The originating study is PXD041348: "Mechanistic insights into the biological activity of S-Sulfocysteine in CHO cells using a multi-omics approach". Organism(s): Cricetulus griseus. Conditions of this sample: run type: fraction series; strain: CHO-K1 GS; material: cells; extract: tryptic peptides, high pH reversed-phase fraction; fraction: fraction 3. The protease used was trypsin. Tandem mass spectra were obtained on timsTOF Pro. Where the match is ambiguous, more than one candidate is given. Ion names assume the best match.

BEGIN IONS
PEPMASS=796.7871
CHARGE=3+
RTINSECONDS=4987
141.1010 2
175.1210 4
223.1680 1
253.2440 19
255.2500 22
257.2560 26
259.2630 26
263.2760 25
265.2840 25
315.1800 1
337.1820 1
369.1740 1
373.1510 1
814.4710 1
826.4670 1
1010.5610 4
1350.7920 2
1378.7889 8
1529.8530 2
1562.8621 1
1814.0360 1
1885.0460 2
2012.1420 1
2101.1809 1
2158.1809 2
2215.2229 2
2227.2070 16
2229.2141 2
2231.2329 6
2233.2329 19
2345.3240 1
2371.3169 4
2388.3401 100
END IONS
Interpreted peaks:
175.12,y1
814.47,y12^2
826.47,y7
1010.56,y9
1350.79,a8
1378.79,b8
1562.86,b10
1814.04,y14
1885.05,y15
2101.18,b15
2388.34,parent
Candidates, best first:
* [+304.2071]-AQAGEGQK[+304.2071]PSPAQLELR | 90%
Modifications: a TMTpro tag on the N-terminus and a TMTpro tag on K8 | Formula: C91[13C]14H176N26[15N]4O32 | Calculated monoisotopic mass: 2387.3418 Da | Precursor mass error: -1.0 ppm | Backbone bonds with an ion: 7 of 16 | Observed mass: 2387.339 Da | Residues the ladder does not order: A1-Q2, G4-E5, G6-K8, P9-S10, P11-E15